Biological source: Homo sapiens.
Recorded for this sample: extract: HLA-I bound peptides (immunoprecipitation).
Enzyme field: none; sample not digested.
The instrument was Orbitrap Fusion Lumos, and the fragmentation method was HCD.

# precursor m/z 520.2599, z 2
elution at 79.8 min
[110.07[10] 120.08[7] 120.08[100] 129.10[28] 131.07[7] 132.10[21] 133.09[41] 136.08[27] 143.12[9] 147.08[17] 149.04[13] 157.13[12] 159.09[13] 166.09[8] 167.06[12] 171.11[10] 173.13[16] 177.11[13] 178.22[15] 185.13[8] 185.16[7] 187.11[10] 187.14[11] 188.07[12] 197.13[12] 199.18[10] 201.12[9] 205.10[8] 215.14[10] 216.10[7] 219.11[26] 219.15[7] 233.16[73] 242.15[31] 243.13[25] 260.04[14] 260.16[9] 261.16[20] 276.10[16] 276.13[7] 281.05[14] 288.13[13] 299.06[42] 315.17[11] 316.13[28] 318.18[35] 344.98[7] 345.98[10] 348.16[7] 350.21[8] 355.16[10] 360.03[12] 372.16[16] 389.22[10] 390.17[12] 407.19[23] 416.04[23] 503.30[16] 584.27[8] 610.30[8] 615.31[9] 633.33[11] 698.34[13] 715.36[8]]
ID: FLGDSIM[+15.9949]QL 99%
Error: -0.3 ppm
Bond coverage: 5 of 8
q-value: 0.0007
Protein: Ribonuclease 3 (DROSHA, Q9NRR4)
Position in protein: 1148-1156
Neutral mass: 1038.505 Da
Identified fragments:
- 120.08: immonium F
- 132.10: y1
- 233.16: a2
- 242.15: y2-H2O
- 243.13: y2-NH3
- 260.16: y2
- 261.16: b2
- 318.18: b3
- 348.16: internal-SIM[+15.9949]
- 390.17: y3-NH3
- 407.19: y3
- 615.31: b6-H2O
- 633.33: b6
- 715.36: y7-CH4SO